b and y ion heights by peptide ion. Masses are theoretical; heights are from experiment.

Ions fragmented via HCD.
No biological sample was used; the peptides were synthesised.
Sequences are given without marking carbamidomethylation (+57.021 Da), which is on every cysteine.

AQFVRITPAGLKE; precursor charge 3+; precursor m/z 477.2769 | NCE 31
148.060	11	y1
200.103	55	b2
276.155	43	y2
301.674	7	b5(2+)
307.679	22	y6(2+)
347.171	4	b3
358.216	3	b6(2+)
389.239	4	y3
408.740	4	b7(2+)
446.261	14	y4
492.785	5	b9(2+)
517.298	10	y5
542.330	19	y10(2+)
602.341	10	b5
614.351	51	y6
615.864	100	y11(2+)
679.893	7	y12(2+)
715.425	8	b6
816.473	11	b7
1041.584	1	b10
1083.652	2	y10

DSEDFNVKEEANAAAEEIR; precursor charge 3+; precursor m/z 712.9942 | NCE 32
175.119	14	y1
203.066	23	b2
288.203	28	y2
309.166	2	y5(2+)
332.109	12	b3
344.685	1	y6(2+)
417.246	16	y3
447.136	19	b4
546.288	35	y4
594.204	6	b5
597.251	1	b10(2+)
617.325	97	y5
632.770	2	b11(2+)
665.833	18	y12(2+)
688.362	100	y6
708.247	5	b6
715.368	9	y13(2+)
725.310	8	b13(2+)
759.400	42	y7
772.389	10	y14(2+)
807.316	11	b7
845.923	11	y15(2+)
873.442	34	y8
903.437	14	y16(2+)
944.480	16	y9
967.958	8	y17(2+)
1064.453	6	b9
1073.522	14	y10
1193.496	6	b10
1202.565	19	y11
1264.533	5	b11
1330.660	10	y12

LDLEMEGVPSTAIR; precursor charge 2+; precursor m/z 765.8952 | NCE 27
175.119	10	y1
229.118	11	b2
288.203	5	y2
342.202	11	b3
471.245	12	b4
547.320	3	y5
602.285	4	b5
644.373	100	y6
651.840	3	y12(2+)
743.441	8	y7
788.349	4	b7
800.462	47	y8
887.418	6	b8
929.505	33	y9
1060.546	29	y10
1189.588	10	y11
1302.672	3	y12
1417.699	3	y13

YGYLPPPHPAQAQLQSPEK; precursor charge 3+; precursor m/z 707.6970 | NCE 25
221.092	3	b2
384.155	22	b3
497.239	4	b4
715.873	4	y13(2+)
764.399	12	y14(2+)
812.926	100	y15(2+)
869.468	10	y16(2+)
950.999	2	y17(2+)
979.510	3	y18(2+)
1196.627	2	y11

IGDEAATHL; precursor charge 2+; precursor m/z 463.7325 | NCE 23
171.113	21	b2
269.161	7	y2
286.140	12	b3
370.208	6	y3
378.680	3	y7(2+)
398.185	7	b8(2+)
407.190	3	y8(2+)
415.182	8	b4
441.246	17	y4
486.219	4	b5
512.283	25	y5
557.257	1	b6
641.325	15	y6
756.352	40	y7
795.363	7	b8
813.374	100	y8